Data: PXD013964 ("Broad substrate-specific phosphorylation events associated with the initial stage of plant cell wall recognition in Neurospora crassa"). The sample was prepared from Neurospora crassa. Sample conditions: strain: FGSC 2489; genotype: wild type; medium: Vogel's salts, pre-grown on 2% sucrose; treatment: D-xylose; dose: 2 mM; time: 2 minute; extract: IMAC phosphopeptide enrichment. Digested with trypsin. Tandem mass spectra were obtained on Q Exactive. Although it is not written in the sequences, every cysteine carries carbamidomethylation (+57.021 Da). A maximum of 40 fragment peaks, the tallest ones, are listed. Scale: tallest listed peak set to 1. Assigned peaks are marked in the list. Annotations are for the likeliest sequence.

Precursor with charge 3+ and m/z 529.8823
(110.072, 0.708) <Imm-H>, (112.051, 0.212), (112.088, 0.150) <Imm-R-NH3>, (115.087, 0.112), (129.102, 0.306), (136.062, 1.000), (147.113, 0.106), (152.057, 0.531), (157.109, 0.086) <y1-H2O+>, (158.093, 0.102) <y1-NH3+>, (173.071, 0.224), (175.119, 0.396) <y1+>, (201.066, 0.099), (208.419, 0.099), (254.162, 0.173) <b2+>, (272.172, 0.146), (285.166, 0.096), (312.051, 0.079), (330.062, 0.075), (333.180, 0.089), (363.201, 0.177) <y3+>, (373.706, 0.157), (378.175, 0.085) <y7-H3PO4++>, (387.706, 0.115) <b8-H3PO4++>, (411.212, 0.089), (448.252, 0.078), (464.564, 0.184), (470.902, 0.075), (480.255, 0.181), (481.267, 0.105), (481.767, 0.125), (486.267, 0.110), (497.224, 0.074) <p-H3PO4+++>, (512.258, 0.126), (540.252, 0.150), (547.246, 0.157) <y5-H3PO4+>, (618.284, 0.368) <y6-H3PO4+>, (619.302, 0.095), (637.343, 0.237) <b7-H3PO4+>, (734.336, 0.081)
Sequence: RPGSLS[+79.9663]GHAS[+79.9663]DTSR (confidence 60%); else RPGS[+79.9663]LSGHAS[+79.9663]DTSR (confidence 30%)
The peaks do not settle the modification site.
From protein: Enhancer of mRNA-decapping protein 3 (NCU00427, Q7RXT2)
Protein's organism: Neurospora crassa
Measured neutral mass: 1586.625 Da